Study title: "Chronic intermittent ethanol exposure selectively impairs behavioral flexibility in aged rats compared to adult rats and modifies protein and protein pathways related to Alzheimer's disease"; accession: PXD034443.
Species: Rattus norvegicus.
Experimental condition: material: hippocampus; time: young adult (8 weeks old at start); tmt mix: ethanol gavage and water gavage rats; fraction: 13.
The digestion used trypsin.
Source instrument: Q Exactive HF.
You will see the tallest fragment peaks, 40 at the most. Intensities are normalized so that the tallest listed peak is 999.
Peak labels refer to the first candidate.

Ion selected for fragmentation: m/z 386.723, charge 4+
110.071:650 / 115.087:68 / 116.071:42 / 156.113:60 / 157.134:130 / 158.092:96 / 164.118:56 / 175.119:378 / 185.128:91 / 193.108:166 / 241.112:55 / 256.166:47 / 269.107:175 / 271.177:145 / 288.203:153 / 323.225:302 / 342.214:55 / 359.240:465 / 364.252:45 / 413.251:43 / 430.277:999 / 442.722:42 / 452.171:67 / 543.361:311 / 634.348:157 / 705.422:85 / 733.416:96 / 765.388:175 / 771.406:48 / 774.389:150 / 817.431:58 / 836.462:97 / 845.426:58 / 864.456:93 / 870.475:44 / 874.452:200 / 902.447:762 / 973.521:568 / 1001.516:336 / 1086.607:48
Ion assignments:
- y1 +R, 175.119
- y2 +L, 288.203
- y3 +A, 359.240
- y4 +A, 430.277
- y5 +L, 543.361
- b4, 774.389
- b5 +A, 845.426
- b6 +G, 902.447
- b7 +V, 1001.516
- y1-NH3, 158.092
- y2-NH3, 271.177
- y3-NH3, 342.214
- y4-NH3, 413.251
- b6-H2O++, 442.722
- a5, 817.431
- a6, 874.452
- a7, 973.521
- internal LA-CO, 157.134
- internal LA, 185.128
- internal LAA, 256.166
- immonium H, 110.071
ID: [+304.2071]-HMNSAGVLAALR
Est. probability: 99%
Other possibilities: n/a
Modifications: a TMTpro tag on the N-terminus
Molecular formula: C60[13C]7H115N19[15N]2O18S
Theoretical neutral mass: 1542.8625 Da
Matched intensity: 75%
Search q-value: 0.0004
Neutral mass: 1542.863 Da
Residues the ladder does not order: H1-S4